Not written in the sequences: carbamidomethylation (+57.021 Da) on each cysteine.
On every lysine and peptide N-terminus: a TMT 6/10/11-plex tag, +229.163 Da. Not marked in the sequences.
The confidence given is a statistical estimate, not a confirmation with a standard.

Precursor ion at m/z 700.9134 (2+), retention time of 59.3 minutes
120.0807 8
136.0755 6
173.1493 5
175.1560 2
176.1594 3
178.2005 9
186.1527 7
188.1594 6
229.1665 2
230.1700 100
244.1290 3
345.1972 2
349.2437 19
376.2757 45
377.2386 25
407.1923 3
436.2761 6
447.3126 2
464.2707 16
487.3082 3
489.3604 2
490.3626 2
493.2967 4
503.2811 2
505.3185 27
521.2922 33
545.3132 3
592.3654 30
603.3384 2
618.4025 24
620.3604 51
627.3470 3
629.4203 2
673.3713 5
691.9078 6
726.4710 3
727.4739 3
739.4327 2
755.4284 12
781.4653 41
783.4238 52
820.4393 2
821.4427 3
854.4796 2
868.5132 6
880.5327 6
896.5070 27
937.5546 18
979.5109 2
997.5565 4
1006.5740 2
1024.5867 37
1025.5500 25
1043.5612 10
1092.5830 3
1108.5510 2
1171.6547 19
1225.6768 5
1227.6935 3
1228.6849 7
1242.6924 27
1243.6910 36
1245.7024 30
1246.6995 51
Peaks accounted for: y1 at 376.2757 | y2 at 505.3185 | y3 at 618.4025 | y4 at 781.4653 | y5 at 880.5327 | y6 at 937.5546 | y7 at 1024.5867 | b1 at 377.2386 | b2 at 464.2707 | b3 at 521.2922 | b4 at 620.3604 | b5 at 783.4238 | b6 at 896.5070 | b7 at 1025.5500 | y2-H2O at 487.3082 | y7-H2O at 1006.5740 | b3-H2O at 503.2811 | a1 at 349.2437 | a2 at 436.2761 | a3 at 493.2967 | a4 at 592.3654 | a5 at 755.4284 | a6 at 868.5132 | a7 at 997.5565 | p-H2O(2+) at 691.9078 | SGV internal at 244.1290 | SGVY internal at 407.1923 | imm F at 120.0807 | imm Y at 136.0755 | intact tag at 230.1700
Peptide matches:
  FSGVYLEK: near certain
Mods: only the fixed ones
Precursor error: +0.4 ppm
Share of listed intensity explained: 71%
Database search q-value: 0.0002
Neutral mass: 1399.812 Da

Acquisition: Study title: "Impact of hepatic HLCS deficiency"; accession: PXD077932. The sample is from Mus musculus. The peptides come from proteins digested with trypsin. Tandem mass spectra were obtained on Orbitrap Fusion Lumos by means of HCD fragmentation.